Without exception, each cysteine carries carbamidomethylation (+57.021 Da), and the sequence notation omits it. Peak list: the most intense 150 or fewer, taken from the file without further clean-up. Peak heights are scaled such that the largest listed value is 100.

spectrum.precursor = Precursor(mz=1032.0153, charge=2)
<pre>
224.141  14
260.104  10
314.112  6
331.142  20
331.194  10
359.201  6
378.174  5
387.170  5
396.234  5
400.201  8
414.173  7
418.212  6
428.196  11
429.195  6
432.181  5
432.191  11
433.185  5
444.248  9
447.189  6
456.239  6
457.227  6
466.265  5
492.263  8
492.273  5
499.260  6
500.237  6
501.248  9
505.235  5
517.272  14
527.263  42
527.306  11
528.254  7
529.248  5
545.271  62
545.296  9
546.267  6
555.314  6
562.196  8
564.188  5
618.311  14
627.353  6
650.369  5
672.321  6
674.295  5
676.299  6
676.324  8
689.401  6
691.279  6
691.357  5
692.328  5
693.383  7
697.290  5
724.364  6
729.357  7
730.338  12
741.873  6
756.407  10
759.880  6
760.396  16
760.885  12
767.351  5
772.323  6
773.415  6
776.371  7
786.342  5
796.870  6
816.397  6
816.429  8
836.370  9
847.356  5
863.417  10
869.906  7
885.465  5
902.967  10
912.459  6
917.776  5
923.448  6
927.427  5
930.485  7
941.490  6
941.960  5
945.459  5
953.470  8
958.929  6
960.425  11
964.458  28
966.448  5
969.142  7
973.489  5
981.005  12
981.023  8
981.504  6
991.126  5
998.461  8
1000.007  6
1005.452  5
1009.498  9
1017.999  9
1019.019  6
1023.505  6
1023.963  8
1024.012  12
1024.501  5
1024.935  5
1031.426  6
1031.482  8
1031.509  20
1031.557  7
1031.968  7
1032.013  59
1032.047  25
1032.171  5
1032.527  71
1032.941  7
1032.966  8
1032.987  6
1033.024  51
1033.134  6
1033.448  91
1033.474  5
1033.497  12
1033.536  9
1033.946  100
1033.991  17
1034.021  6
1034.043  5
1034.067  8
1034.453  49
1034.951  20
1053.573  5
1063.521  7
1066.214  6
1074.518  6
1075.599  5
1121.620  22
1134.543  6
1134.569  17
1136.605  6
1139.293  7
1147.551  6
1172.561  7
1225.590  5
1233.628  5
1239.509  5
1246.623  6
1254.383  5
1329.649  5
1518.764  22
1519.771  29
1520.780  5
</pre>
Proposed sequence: VCATLPSTVAVTSVCWSPK
ID confidence: near certain
Modifications: only the fixed ones
Molecular formula: C90H147N23O28S2
Theoretical neutral mass: 2062.0227 Da
Precursor mass error: -3.2 ppm
Bond coverage: 13 of 18
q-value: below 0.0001
Precursor neutral mass: 2062.016 Da
Assignments: 545.27 [b5], 1032.01 [p 2+], 527.26 [b5-H2O], 1519.77 [y14 iso1], 964.46 [y8], 1518.76 [y14], 331.14 [b3], 1134.57 [y10], 517.27 [y4], 1024.01 [p-NH3 2+ iso1], 432.19 [b4], 260.10 [b2], 863.42 [y7], 331.19 [y3], 816.43 [y15 2+], 776.37 [y6], 414.17 [b4-H2O], 1063.52 [y9], 729.36 [b7], 1023.51 [p-NH3 2+], 499.26 [y4-H2O], 759.88 [y14 2+], 555.31 [internal PSTVAV], 1233.63 [y11], 973.49 [y18-H2O 2+], 1520.78 [y14 iso2]

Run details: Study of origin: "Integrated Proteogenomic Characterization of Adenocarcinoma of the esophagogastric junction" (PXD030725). The sample was prepared from Homo sapiens. Recorded for this sample: material: esophagogastric junction tissue. enzyme=trypsin. What were the spectra measured on? autoflex.